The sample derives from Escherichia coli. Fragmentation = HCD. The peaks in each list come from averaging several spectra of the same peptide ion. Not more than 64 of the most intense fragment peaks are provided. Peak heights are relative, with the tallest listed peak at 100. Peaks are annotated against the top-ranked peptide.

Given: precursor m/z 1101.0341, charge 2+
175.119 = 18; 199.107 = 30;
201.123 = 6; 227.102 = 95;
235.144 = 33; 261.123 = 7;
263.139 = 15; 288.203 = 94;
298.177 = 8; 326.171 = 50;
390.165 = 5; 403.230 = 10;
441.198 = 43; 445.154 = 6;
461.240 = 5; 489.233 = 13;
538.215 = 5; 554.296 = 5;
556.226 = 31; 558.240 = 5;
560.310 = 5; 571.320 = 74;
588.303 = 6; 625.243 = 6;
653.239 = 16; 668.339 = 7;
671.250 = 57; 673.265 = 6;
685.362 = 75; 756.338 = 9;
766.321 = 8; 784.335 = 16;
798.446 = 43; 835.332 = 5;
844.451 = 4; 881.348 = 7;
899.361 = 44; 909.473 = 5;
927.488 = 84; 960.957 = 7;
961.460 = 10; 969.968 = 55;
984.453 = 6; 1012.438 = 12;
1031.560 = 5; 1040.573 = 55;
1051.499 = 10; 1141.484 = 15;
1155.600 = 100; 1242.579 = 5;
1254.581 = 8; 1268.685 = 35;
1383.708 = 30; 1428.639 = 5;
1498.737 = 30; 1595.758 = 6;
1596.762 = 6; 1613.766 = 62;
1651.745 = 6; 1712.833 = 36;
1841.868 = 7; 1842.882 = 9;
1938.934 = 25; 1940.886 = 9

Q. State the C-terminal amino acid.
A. The residue is arginine (R).

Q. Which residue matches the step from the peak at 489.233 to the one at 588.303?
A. Difference 99.070, in line with valine (V) (residue mass 99.068).

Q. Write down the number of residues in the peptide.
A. It has 19 residues.

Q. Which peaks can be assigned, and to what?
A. 175.119 y1 +R, 288.203 y2 +L, 403.230 y3 +D, 571.320 y5 +PA, 685.362 y6 +N, 798.446 y7 +I, 927.488 y8 +E, 1040.573 y9 +I, 1155.600 y10 +D, 1268.685 y11 +I, 1383.708 y12 +D, 1498.737 y13 +D, 1613.766 y14 +D, 1712.833 y15 +V, 1841.868 y16 +E, 1938.934 y17 +P, 969.968 y17++, 1051.499 y18++ +Y, 263.139 b2 +VY, 489.233 b4 +PE, 588.303 b5 +V, 554.296 y5-NH3, 668.339 y6-NH3, 909.473 y8-H2O, 1595.758 y14-H2O, 960.957 y17-H2O++, 961.460 y17-NH3++, 235.144 a2, 461.240 a4, 560.310 a5, 199.107 PE-CO internal, 227.102 PE internal, 261.123 YP internal, 326.171 PEV internal, 390.165 YPE internal, 441.198 PEVD internal, 445.154 VDDD internal, 556.226 PEVDD internal, 671.250 PEVDDD internal, 1596.762 y14-H2O M+1, 1842.882 y16 M+1

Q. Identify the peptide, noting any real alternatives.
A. VYPEVDDDIDIEINPADLR
Match probability: 0.99
Also possible: -